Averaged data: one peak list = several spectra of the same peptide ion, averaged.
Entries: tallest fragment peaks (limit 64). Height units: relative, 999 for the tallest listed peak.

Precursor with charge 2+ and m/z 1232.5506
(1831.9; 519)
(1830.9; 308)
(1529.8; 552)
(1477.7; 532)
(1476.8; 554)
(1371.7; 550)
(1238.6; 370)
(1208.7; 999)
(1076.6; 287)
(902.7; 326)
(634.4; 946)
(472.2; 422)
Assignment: HDAFYGEDASYGYGGIADDLSIK 0.60
Fragment assignments:
1208.7  y12
1371.7  y13
1529.8  y15
1830.9  y18
634.4  b5
1476.8  b13
1076.6  b10-17
1238.6  b11-18
1477.7  b13+i

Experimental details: Sample from Zea mays. Tandem mass spectra were obtained by HCD. Fragments were measured at unit resolution, so match them within 0.5 m/z.